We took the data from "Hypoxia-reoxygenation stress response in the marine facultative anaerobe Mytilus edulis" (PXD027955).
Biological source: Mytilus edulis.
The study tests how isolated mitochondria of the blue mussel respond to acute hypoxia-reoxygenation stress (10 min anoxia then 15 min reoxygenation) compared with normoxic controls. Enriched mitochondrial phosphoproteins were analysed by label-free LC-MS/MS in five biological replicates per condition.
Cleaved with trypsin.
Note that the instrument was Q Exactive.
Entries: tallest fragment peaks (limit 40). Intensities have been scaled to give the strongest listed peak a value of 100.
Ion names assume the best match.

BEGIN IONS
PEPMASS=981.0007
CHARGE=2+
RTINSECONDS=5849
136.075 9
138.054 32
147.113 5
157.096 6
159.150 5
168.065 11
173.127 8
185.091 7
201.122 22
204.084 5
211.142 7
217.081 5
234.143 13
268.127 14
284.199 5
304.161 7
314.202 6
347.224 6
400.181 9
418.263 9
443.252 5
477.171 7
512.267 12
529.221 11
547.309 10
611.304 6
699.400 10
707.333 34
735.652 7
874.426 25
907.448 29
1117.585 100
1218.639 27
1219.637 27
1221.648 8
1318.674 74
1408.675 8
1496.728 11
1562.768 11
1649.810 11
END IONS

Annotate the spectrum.
y(1)+ +K (147.113), y(2)+ +S (234.143), y(3)+ +L (347.224), y(4)+ +A (418.263), y(5)+ +E (547.309), y(6)+ +C(cam) (707.333), y(8)+ +SL (907.448), y(10)+ +PL (1117.585), y(11)+ +T (1218.639), y(14)+ +TNE (1562.768), y(15)+ +S (1649.810), a(3)+ (284.199), int(PS-CO) (157.096), int(LS-CO) (173.127), int(PS) (185.091), int(LS) (201.122), int(PL) (211.142), int(PSTN) (400.181), int(PSTNE) (529.221), y(11)+ iso1 (1219.637)

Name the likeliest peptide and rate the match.
LTPSTNETPLSLC(cam)EALSK, high, 99%

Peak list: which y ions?
y1, y2, y3, y4, y5, y6, y8, y10, y11, y14 and y15.

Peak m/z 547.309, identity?
mz=547.309; ion=y(5)+; description=the last 5 residues (EALSK), charge 1+

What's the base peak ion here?
At m/z 1117.585 the ion is y(10)+, which denotes the last 10 residues (PLSLCEALSK), charge 1+.

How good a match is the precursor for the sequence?
m/z (calc) = 980.9984; error = +2.3 ppm.